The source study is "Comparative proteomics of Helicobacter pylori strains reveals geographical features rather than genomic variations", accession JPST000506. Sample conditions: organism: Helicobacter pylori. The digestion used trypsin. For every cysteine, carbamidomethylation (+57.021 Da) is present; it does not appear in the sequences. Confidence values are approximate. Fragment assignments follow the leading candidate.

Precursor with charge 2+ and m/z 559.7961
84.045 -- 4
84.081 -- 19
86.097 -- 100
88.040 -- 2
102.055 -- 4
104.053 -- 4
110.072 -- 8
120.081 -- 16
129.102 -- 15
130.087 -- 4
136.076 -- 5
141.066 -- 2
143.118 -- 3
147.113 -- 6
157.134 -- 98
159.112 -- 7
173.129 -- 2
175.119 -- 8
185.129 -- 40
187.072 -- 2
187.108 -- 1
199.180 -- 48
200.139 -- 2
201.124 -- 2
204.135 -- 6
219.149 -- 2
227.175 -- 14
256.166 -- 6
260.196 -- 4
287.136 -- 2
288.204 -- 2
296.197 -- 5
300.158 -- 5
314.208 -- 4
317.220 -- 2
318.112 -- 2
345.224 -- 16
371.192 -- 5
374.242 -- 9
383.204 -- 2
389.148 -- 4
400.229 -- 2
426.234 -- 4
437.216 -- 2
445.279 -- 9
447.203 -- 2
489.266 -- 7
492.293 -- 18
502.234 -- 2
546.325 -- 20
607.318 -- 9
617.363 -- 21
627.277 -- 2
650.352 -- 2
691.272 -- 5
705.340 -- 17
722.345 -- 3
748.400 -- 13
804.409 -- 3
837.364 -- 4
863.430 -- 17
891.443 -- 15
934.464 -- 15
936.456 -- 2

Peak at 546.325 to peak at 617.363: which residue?
The two peaks differ by 71.038; this matches alanine (A), residue mass 71.037.

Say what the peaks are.
147.11 → y1 +K
260.20 → y2 +I
445.28 → y4 +GQ
546.33 → y5 +T
617.36 → y6 +A
748.40 → y7 +M
863.43 → y8 +D
934.46 → y9 +A
185.13 → b2 +AL
256.17 → b3 +A
371.19 → b4 +D
502.23 → b5 +M
129.10 → y1-H2O
130.09 → y1-NH3
157.13 → a2
187.07 → int(AD)
287.14 → int(TGQ)
300.16 → int(LAD)
318.11 → int(ADM)
389.15 → int(ADMA)
84.05 → immonium Q-NH3
84.08 → immonium K-NH3
86.10 → immonium L/I
88.04 → immonium D
104.05 → immonium M

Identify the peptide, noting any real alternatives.
ALADMATGQIK - 99%
Apparently also in the isolation window: KGNM[+15.9949]EDM[+15.9949]DDDFGLR [z=3] - y1 175.12, y2 288.20, y3 345.22, b4 447.20, y4 492.29, y5 607.32, b6 691.27, y6 722.35